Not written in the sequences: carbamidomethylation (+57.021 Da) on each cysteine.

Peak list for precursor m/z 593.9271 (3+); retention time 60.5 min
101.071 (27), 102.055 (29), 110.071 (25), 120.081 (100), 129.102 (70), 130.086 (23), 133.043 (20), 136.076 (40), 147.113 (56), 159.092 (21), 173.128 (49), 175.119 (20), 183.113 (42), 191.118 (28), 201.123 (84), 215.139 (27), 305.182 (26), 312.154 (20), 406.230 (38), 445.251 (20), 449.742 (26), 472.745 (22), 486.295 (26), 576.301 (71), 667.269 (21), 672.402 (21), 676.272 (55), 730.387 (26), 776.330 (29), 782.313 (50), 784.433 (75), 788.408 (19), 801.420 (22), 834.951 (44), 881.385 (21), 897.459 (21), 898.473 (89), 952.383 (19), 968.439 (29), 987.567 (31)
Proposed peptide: EVTVFDHTCDDWQK
Confidence: 0.90
PTMs: only the fixed ones
Formula: C77H110N20O27S
Mass error: +1.4 ppm
Intensity explained: 45%
Bond coverage: 5 of 13
Measured neutral mass: 1778.759 Da
Order not shown by the fragments: E1-V2, T3-V4, D6-H7, T8-Q13
Interpreted peaks: 101.071 imm. Q | 102.055 a1 | 110.071 imm. H | 120.081 imm. F | 129.102 y1-H2O | 130.086 y1-NH3 | 133.043 imm. C(cam) | 147.113 y1 | 159.092 imm. W | 201.123 a2 | 312.154 b3-H2O | 576.301 b5 | 667.269 y10-H2O^2+ | 676.272 y10^2+ | 776.330 y12^2+ | 952.383 y7
Likely interfering peptide: HLGPDM[+15.9949]DVPAGDIGVGGR (3+, m/z 593.62): 175.119 y1 | 445.251 y5 | 730.387 y8 | 782.313 b7 | 801.420 y9 | 881.385 b8 | 898.473 y10

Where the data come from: Digested with trypsin. Precursors were fragmented using HCD; instrument: Orbitrap Exploris 480.